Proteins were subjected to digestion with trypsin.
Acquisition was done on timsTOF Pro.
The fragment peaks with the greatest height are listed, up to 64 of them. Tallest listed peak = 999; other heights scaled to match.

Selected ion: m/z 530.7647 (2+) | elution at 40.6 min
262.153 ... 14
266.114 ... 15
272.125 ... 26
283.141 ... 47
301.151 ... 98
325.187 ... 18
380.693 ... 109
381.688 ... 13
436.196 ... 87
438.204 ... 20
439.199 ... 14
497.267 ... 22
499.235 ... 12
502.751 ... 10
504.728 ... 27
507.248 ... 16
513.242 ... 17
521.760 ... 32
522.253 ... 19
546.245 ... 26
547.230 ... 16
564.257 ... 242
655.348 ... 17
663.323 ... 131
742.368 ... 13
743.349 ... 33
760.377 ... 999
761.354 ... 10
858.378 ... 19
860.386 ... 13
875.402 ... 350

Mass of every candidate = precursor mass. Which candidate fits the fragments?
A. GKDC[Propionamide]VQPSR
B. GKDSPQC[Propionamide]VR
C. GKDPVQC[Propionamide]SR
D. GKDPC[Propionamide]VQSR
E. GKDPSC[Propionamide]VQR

C, i.e. GKDPVQC[Propionamide]SR. Count of matched b and y ions: 6 for A, 5 for B, 10 for C, 7 for D and 6 for E.

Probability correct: 99%
Assigned peaks:
262.15 → y2
283.14 → b3-H2O
301.15 → b3
325.19 → internal PVQ
380.69 → y6^2
436.20 → y3
438.20 → y7^2
497.27 → b5
499.24 → internal PVQC[Propionamide]
521.76 → parent-H2O^2
522.25 → parent-NH3^2
546.25 → y4-H2O
547.23 → y4-NH3
564.26 → y4
663.32 → y5
742.37 → y6-H2O
743.35 → y6-NH3
760.38 → y6
858.38 → y7-NH3
875.40 → y7